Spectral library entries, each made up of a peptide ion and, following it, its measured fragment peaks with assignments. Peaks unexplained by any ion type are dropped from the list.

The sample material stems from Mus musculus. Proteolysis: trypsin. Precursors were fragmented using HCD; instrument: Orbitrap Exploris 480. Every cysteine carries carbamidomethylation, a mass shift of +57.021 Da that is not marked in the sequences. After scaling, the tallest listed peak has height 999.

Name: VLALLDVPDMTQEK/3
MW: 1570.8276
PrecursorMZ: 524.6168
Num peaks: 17
129.102 260 y1-H2O
157.133 197 int. LA-CO
185.093 199 int. PD-CO
185.129 274 int. LA
185.165 403 a2
197.129 225 int. VP
213.088 195 int. PD
213.160 409 b2
227.177 154 int. LL
284.198 279 b3
397.279 163 b4
413.238 342 int. ALLD
424.694 999 y7²⁺
505.255 184 y4
636.303 354 y5
751.332 653 y6
848.373 727 y7
Probability correct: 0.99

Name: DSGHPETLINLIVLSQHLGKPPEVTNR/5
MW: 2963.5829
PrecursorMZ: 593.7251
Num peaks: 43
110.071 118 H immonium
175.072 50 a2
185.165 347 int. IV-CO
199.181 133 int. LI-CO
200.139 491 int. IN-CO
213.161 203 int. IV
227.176 154 int. LI
228.135 444 int. IN
326.244 49 int. LIV
341.218 222 int. LIN
353.157 69 int. SQH
390.211 46 y3
397.147 201 b4
406.718 784 y7²⁺
475.734 78 b9²⁺
488.265 163 y13³⁺
499.281 70 y9²⁺
524.246 46 b10-NH3²⁺
525.958 315 y14³⁺
532.756 142 b10²⁺
555.818 121 y10²⁺
558.982 999 y15³⁺
589.300 111 b11²⁺
590.319 82 p-NH3⁵⁺
596.675 686 y16³⁺
618.321 54 y5
624.347 240 y11²⁺
634.371 223 y17³⁺
672.381 168 y18³⁺
688.378 109 y12²⁺
706.284 93 b7-H2O
715.375 212 y6
724.291 257 b7
731.893 468 y13²⁺
788.437 700 y14²⁺
812.424 534 y7
819.361 267 b8-H2O
837.374 998 b8
837.968 976 y15²⁺
894.509 431 y16²⁺
950.455 313 b9
997.545 124 y9
1064.504 323 b10
Probability correct: 0.99